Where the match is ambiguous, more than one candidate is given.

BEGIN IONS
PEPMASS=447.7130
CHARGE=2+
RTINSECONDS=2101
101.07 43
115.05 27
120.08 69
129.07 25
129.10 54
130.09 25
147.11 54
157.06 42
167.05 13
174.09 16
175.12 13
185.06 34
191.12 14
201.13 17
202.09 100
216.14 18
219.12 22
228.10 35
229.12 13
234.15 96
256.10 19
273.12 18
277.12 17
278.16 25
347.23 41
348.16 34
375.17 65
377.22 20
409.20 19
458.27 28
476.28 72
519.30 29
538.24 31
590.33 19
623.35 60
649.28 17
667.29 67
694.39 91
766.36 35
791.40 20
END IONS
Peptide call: GAVEEMMK
Estimated confidence: 99%
Not ruled out: n/a
Chemical formula: C36H63N9O13S2
Calculated monoisotopic mass: 893.3987 Da
Precursor error: +14.3 ppm
Cleavages seen: 6 of 7
Neutral mass: 893.411 Da
Order taken from the database: G1-A2
Interpreted peaks: 667.29 = y5 | 375.17 = y6-NH3 2+ | 129.10 = y1-H2O | 147.11 = y1 | 101.07 = a2 | 766.36 = y6 | 538.24 = y4 | 129.07 = b2 | 278.16 = y2 | 130.09 = y1-NH3 | 409.20 = y3 | 649.28 = y5-H2O
Likely also present: SNAFEISK/2 at m/z 448.24, with 202.09 = b2 | 234.15 = y2 | 273.12 = b3 | 347.23 = y3 | 476.28 = y4 | 623.35 = y5 | 694.39 = y6

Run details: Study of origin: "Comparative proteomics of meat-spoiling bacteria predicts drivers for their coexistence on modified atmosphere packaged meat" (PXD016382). Enzymatic digestion was performed using trypsin. Spectra were recorded on Q Exactive HF-X using HCD fragmentation.